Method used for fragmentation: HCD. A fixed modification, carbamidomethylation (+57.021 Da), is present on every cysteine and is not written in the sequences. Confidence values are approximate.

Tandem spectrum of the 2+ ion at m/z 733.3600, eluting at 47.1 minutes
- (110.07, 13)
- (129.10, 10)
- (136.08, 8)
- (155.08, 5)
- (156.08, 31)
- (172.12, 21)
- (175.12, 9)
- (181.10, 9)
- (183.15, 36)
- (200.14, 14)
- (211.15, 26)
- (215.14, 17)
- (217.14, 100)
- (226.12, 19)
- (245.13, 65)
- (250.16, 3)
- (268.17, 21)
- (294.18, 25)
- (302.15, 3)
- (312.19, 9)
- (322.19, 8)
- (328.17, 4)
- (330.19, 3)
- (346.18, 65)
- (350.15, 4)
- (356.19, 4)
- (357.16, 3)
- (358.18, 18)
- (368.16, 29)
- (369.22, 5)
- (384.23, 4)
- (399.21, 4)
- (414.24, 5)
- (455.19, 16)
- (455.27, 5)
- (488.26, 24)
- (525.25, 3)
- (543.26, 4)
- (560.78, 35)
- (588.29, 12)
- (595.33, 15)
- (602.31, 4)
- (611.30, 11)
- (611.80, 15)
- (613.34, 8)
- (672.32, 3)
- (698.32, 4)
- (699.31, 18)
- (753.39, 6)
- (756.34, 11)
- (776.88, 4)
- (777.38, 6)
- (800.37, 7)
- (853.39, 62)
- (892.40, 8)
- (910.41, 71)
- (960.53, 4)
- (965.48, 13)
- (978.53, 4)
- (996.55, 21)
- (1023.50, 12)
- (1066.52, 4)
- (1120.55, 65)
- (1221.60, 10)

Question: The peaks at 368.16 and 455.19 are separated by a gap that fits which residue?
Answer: The distance between the peaks is 87.03, which fits the residue mass of serine (S), 87.03.

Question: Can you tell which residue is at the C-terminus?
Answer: Histidine, H.

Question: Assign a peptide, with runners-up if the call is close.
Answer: MLTPLGPGPFSPDH
Confidence: 99%

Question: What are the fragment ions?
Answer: H immonium (110.07), int(GP) (155.08), y1 (156.08), int(PL-CO) (183.15), int(PL) (211.15), int(LT) (215.14), a2 (217.14), b2 (245.13), int(PLG) (268.17), int(LTP-H2O) (294.18), int(GPF) (302.15), int(LTP) (312.19), b3-H2O (328.17), b3 (346.18), y3-H2O (350.15), y3 (368.16), int(TPLG) (369.22), int(PGPF) (399.21), y4 (455.19), y11^2 (560.78), b6-H2O (595.33), y12^2 (611.30), y12^2 iso1 (611.80), b6 (613.34), y6 (699.31), y7 (756.34), y8 (853.39), y9-H2O (892.40), y9 (910.41), y10 (1023.50), y11 (1120.55), y12 (1221.60)

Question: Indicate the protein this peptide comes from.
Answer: Ephrin type-A receptor 1 (EPHA1, P21709), residues 518 to 531.